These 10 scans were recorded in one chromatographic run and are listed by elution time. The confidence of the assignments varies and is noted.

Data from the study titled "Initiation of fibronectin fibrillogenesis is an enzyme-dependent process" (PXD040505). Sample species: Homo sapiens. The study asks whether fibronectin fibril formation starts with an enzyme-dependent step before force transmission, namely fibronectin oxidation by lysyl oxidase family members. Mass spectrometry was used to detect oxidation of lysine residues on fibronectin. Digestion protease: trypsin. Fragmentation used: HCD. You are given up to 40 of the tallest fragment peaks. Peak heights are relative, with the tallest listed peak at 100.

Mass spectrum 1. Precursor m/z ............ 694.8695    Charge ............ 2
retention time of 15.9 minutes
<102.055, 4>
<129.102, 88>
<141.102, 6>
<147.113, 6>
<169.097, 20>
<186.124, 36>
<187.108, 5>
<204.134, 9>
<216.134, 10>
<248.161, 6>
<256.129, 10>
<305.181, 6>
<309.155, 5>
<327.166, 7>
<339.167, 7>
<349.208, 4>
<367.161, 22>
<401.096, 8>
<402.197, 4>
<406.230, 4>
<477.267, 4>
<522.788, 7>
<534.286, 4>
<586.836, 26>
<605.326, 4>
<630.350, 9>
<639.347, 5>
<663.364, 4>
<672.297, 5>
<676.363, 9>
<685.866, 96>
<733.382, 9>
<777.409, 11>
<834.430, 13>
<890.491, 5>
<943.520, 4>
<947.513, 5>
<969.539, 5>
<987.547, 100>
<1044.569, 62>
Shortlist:
1) ESK[+57.0215]PLTAQQTTK, 0.35
2) ESKPLTAQQTTK[+57.0215], 0.15
3) none of these, 0.50
The peaks do not settle the modification site.
Measured neutral mass: 1387.724 Da
Explained peaks for the first candidate: 147.11 y1, 248.16 y2, 349.21 y3, 477.27 y4, 605.33 y5, 676.36 y6, 777.41 y7, 890.49 y8, 987.55 y9, 586.84 y10++, 630.35 y11++, 402.20 b3, 129.10 y1-H2O, 969.54 y9-H2O, 102.06 a1, 685.87 p-H2O++, 639.35 internal PLTAQQ

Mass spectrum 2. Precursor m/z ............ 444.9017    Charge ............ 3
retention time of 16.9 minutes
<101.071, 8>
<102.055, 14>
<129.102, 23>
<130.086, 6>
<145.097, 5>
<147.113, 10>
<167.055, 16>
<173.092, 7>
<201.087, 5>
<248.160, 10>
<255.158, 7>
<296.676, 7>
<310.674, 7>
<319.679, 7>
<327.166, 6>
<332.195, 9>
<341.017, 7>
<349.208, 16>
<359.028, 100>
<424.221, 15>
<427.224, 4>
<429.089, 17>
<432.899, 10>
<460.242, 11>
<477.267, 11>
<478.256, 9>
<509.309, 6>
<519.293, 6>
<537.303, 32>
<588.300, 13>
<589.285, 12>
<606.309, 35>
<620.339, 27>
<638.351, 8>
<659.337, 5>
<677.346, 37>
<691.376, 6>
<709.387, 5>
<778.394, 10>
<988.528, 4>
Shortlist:
1) ESKPLTAQQ[+0.9840]TTK, 0.50
2) ESKPLTAQ[+0.9840]QTTK, 0.45
The peaks do not settle the modification site.
Organism: Homo sapiens; Measured neutral mass: 1331.683 Da
Explained peaks for the first candidate: 147.11 y1, 248.16 y2, 349.21 y3, 606.31 y5, 677.35 y6, 778.39 y7, 988.53 y9, 173.09 b3++, 129.10 y1-H2O, 130.09 y1-NH3, 460.24 y4-H2O, 588.30 y5-H2O, 589.29 y5-NH3, 659.34 y6-H2O, 327.17 b3-H2O, 424.22 b4-H2O, 537.30 b5-H2O, 638.35 b6-H2O, 319.68 b6-H2O++, 709.39 b7-H2O, 102.06 a1, 101.07 imm. Q

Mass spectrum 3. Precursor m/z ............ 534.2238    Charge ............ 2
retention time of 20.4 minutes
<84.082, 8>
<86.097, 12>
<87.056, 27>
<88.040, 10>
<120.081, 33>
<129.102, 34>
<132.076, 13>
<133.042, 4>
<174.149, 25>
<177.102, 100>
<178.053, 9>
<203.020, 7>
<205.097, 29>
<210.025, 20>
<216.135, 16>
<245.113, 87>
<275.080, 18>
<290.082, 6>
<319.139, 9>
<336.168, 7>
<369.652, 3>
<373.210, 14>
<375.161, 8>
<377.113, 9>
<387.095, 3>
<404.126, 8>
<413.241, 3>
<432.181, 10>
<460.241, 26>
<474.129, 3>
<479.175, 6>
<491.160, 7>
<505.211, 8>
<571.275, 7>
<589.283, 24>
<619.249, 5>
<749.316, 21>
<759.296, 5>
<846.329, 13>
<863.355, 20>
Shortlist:
1) GFNC[+57.0215]ESKPE, 0.99
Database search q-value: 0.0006; Organism: Homo sapiens; Measured neutral mass: 1066.433 Da
Explained peaks: 245.11 y2, 373.21 y3, 460.24 y4, 589.28 y5, 749.32 y6, 375.16 y6++, 863.36 y7, 432.18 y7++, 205.10 b2, 319.14 b3, 479.18 b4, 571.28 y5-H2O, 846.33 y7-NH3, 177.10 a2, 216.14 internal SK, 275.08 internal NC[+57.0215], 290.08 internal C[+57.0215]E, 377.11 internal C[+57.0215]ES, 404.13 internal NC[+57.0215]E, 505.21 internal C[+57.0215]ESK, 84.08 imm. K-NH3, 87.06 imm. N, 120.08 imm. F, 133.04 imm. C(cam)

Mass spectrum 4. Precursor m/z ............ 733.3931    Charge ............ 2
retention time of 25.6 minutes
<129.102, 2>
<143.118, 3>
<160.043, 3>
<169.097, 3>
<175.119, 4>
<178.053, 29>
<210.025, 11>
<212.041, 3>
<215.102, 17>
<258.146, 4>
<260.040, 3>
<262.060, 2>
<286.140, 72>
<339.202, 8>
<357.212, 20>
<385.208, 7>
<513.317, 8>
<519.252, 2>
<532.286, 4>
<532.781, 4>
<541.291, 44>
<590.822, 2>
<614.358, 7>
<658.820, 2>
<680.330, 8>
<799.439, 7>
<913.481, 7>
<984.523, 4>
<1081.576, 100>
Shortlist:
1) VDAVPANGQTPIQR, 0.99
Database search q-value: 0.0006; Organism: Homo sapiens; Measured neutral mass: 1464.772 Da
Explained peaks: 175.12 y1, 513.32 y4, 614.36 y5, 799.44 y7, 913.48 y8, 984.52 y9, 1081.58 y10, 541.29 y10++, 590.82 y11++, 215.10 b2, 286.14 b3, 385.21 b4, 532.29 y10-H2O++, 532.78 y10-NH3++, 258.15 a3, 357.21 a4, 169.10 internal PA, 339.20 internal PIQ

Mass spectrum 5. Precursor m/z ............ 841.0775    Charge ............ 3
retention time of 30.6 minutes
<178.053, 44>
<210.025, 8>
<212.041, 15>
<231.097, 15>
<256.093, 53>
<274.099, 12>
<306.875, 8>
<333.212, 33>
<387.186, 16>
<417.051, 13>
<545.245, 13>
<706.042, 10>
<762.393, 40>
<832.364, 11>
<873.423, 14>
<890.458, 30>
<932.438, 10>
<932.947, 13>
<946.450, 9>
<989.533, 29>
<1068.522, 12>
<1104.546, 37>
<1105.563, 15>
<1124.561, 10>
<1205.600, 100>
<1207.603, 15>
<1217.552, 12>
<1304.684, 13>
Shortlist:
1) [+43.0058]-TEIDKPSQM[+15.9949]QVTDVQDNSISVK, 0.70
2) [+43.0058]-TEIDKP[+15.9949]SQMQVTDVQDNSISVK, 0.15
3) none of these, 0.15
The peaks do not settle the modification site.
Organism: Homo sapiens; Measured neutral mass: 2520.211 Da
Explained peaks for the first candidate: 333.21 y3, 762.39 y7, 890.46 y8, 989.53 y9, 1104.55 y10, 1205.60 y11, 1304.68 y12, 946.45 y17++, 1124.56 y20++, 274.10 b2, 387.19 b3, 545.25 b9++, 1217.55 b10, 873.42 y8-NH3, 256.09 b2-H2O

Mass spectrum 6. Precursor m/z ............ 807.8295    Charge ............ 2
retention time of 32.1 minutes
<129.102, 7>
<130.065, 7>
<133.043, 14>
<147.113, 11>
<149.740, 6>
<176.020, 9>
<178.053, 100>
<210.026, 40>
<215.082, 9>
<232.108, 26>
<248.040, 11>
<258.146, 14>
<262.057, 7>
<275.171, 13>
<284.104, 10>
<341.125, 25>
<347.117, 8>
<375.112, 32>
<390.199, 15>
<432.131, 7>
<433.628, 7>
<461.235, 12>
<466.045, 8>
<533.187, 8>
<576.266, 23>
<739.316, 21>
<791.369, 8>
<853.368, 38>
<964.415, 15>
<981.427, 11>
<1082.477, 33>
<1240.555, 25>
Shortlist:
1) [+27.9949]-WC[+57.0215]GTTQNYDADQK, 0.90
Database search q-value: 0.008; Organism: Homo sapiens; Measured neutral mass: 1613.644 Da
Explained peaks: 147.11 y1, 275.17 y2, 390.20 y3, 461.24 y4, 576.27 y5, 739.32 y6, 853.37 y7, 981.43 y8, 1082.48 y9, 1240.56 y11, 215.08 b1, 375.11 b2, 432.13 b3, 533.19 b4, 129.10 y1-H2O, 258.15 y2-NH3, 347.12 a2, 133.04 imm. C(cam)

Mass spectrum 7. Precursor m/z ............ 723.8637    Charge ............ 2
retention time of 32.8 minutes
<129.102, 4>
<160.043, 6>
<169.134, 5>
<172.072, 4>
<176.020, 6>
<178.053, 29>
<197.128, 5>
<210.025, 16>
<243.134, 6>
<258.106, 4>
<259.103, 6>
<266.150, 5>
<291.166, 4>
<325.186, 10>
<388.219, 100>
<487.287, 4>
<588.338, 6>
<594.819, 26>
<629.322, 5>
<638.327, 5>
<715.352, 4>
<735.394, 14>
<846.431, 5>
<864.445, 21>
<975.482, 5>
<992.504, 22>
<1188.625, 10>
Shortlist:
1) GNSPVQEFTVPGSK, 0.99
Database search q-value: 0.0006; Organism: Homo sapiens; Measured neutral mass: 1445.713 Da
Explained peaks: 291.17 y3, 388.22 y4, 487.29 y5, 588.34 y6, 864.45 y8, 992.50 y9, 1188.63 y11, 594.82 y11++, 638.33 y12++, 172.07 b2, 259.10 b3, 129.10 y1-H2O, 846.43 y8-H2O, 975.48 y9-NH3, 629.32 y12-H2O++, 715.35 p-NH3++, 169.13 internal PV-CO, 197.13 internal PV, 258.11 internal QE, 325.19 internal PVQ

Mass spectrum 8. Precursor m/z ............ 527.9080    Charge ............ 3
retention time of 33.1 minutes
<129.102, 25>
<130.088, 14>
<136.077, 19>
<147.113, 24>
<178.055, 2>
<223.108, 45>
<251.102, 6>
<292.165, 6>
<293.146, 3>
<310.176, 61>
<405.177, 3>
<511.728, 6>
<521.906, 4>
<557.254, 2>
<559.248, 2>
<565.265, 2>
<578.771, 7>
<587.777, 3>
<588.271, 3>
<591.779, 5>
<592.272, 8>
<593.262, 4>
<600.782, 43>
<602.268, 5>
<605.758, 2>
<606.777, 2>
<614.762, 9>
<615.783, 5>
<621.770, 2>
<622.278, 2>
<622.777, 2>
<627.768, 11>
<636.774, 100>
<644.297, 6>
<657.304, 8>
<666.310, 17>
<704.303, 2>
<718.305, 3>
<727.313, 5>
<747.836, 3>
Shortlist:
1) SYTITGLQPGTDYK, carrying a calcium ion in place of two protons (+37.947 Da) at an undetermined site, 0.40
2) none of these, 0.60
Measured neutral mass: 1580.702 Da
Explained peaks: 147.11 y1, 310.18 y2, 559.25 y10++, 615.78 y11++, 666.31 y12++, 747.84 y13++, 251.10 b2, 129.10 y1-H2O, 130.09 y1-NH3, 292.17 y2-H2O, 293.15 y2-NH3, 606.78 y11-H2O++, 657.30 y12-H2O++, 223.11 a2, 521.91 p-H2O+++, 136.08 imm. Y

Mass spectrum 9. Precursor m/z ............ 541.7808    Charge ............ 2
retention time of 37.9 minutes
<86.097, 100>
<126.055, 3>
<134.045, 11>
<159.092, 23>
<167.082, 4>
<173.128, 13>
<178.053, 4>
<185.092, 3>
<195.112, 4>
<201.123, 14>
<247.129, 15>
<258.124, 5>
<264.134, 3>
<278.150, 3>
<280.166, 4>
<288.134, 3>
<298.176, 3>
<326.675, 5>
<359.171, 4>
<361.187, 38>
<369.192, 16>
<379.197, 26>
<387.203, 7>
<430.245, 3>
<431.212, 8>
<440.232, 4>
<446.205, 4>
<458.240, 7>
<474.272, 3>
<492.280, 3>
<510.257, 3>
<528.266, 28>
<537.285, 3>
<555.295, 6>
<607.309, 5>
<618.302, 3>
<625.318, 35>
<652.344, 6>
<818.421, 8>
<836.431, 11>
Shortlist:
1) VTWAPPPSID, 0.99
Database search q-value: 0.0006; Organism: Homo sapiens; Measured neutral mass: 1081.547 Da
Explained peaks: 134.05 y1, 247.13 y2, 431.21 y4, 528.27 y5, 625.32 y6, 201.12 b2, 387.20 b3, 458.24 b4, 555.30 b5, 652.34 b6, 836.43 b8, 510.26 y5-H2O, 607.31 y6-H2O, 369.19 b3-H2O, 440.23 b4-H2O, 537.29 b5-H2O, 818.42 b8-H2O, 173.13 a2, 430.25 a4, 167.08 internal PS-H2O, 185.09 internal PS, 195.11 internal PP, 258.12 internal WA, 280.17 internal PSI-H2O, 288.13 internal TW, 298.18 internal PSI, 359.17 internal TWA, 379.20 internal PPPS, 492.28 internal PPPSI, 86.10 imm. L/I, 159.09 imm. W

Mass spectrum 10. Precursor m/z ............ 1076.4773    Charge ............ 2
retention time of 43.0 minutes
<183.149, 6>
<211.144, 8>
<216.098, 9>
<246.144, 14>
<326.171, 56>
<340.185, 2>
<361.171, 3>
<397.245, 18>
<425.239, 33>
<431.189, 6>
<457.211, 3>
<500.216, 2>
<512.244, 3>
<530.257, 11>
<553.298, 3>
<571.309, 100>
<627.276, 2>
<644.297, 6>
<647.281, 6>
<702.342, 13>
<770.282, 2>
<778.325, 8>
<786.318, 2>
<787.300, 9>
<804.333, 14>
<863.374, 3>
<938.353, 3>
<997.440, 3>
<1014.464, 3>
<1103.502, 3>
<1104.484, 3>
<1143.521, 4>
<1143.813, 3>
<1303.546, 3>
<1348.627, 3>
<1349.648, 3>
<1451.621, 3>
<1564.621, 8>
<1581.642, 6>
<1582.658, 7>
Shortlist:
1) TNTNVNC[+57.0215]PIEC[+57.0215]FMPLDVQ, 0.99
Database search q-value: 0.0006; Organism: Homo sapiens; Measured neutral mass: 2150.940 Da
Explained peaks: 246.14 y2, 361.17 y3, 571.31 y5, 702.34 y6, 1348.63 y11, 216.10 b2, 431.19 b4, 530.26 b5, 644.30 b6, 804.33 b7, 1014.46 b9, 1143.52 b10, 1303.55 b11, 1581.64 b13, 553.30 y5-H2O, 512.24 b5-H2O, 627.28 b6-NH3, 786.32 b7-H2O, 787.30 b7-NH3, 997.44 b9-NH3, 1564.62 b13-NH3, 183.15 internal PI-CO, 211.14 internal PI, 326.17 internal PLD, 340.19 internal PIE, 425.24 internal PLDV, 457.21 internal MPLD, 500.22 internal C[+57.0215]PIE, 647.28 internal PIEC[+57.0215]F, 778.33 internal PIEC[+57.0215]FM, 1582.66 b13 isotope